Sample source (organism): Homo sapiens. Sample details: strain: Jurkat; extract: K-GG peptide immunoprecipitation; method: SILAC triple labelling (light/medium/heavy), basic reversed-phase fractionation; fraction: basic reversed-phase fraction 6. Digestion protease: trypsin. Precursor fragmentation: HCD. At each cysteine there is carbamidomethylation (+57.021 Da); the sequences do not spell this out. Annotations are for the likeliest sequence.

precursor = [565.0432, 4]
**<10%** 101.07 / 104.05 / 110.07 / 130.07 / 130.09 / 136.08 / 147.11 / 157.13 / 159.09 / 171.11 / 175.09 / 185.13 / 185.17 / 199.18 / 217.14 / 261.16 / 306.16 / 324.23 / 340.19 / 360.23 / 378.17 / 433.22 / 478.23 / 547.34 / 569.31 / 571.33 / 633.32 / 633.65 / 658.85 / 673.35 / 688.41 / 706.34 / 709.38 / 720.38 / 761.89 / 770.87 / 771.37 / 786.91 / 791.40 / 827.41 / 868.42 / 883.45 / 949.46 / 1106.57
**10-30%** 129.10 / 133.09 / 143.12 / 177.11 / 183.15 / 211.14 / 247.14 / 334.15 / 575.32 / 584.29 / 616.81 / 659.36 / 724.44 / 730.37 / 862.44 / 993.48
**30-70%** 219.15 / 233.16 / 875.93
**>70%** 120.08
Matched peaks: immonium Q 101.07; immonium M 104.05; immonium H 110.07; immonium F 120.08; y1-H2O 129.10; y1-NH3 130.09; immonium Y 136.08; y1 147.11; immonium W 159.09; internal PI-CO 183.15; internal PI 211.14; a2 219.15; internal IF-CO 233.16; b2 247.14; internal IF 261.16; internal PIE 340.19; b3 360.23; y4 569.31; y13(3+) 584.29; y14(3+) 633.32; y10(2+) 706.34; y11(2+) 770.87; y11(2+)+i 771.37; y12(2+) 827.41; y13(2+) 875.93; y6 883.45; y14(2+) 949.46
Match: FVIFPIEYHDIWQMYKK [99%]
Theoretical neutral mass: 2256.1442 Da | Mass error: -0.2 ppm | Backbone bonds with an ion: 9 of 16 | From protein: Ribonucleoside-diphosphate reductase subunit M2 (RRM2, P31350) | Taxon: Homo sapiens | Neutral mass: 2256.144 Da